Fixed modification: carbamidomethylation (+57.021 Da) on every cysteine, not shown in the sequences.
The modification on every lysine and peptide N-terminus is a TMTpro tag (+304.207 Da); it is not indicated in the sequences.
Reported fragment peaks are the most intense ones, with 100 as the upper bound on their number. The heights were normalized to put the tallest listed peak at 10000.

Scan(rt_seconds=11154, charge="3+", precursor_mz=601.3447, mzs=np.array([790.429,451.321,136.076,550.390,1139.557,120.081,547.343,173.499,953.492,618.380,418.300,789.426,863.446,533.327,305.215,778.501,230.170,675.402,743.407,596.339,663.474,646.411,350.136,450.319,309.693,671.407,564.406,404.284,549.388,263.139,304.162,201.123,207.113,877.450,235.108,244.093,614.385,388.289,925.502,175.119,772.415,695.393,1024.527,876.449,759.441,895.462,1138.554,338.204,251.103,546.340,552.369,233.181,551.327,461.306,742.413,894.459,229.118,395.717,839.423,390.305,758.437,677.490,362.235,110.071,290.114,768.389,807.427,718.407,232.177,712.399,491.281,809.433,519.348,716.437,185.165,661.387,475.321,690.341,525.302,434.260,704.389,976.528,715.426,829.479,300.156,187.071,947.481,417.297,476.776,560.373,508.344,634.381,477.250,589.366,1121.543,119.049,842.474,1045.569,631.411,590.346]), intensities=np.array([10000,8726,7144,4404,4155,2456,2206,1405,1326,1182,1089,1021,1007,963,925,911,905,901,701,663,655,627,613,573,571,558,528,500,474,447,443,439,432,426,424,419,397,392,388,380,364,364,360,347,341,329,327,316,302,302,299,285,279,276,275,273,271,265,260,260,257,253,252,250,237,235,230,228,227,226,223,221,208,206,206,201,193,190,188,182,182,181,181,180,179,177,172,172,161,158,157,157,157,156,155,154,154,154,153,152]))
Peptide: LEAGDYADLVK [0.99]
Modifications: only the fixed ones; Elemental formula: C69[13C]14H134N14[15N]4O25; Calculated monoisotopic mass: 1801.0119 Da; Error: +0.2 ppm; Share of listed intensity explained: 64%; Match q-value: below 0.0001; Protein's organism: Mus musculus; Order taken from the database: none
Marked peaks: 136.076 [imm(Y)]; 187.071 [internal AD]; 201.123 [internal DL-CO]; 207.113 [internal YA-CO]; 229.118 [internal DL]; 235.108 [internal YA]; 244.093 [internal AGD]; 300.156 [internal ADL]; 305.215 [whole tag]; 350.136 [internal DYA]; 390.305 [a1]; 418.300 [b1]; 451.321 [y1]; 519.348 [a2]; 547.343 [b2]; 550.390 [y2]; 618.380 [b3]; 663.474 [y3]; 675.402 [b4]; 772.415 [b5-H2O]; 778.501 [y4]; 790.429 [b5]; 925.502 [a6]; 953.492 [b6]; 1024.527 [b7]; 1121.543 [b8-H2O]; 1139.557 [b8]

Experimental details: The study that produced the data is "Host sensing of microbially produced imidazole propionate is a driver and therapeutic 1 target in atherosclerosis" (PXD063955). The sample under study is from Mus musculus. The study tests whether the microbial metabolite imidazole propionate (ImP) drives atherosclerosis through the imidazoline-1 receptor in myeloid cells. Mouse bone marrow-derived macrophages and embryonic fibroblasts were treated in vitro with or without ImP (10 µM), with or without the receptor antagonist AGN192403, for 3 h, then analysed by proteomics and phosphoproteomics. The peptides come from proteins digested with trypsin. Note that the data were acquired on Orbitrap Fusion with HCD fragmentation.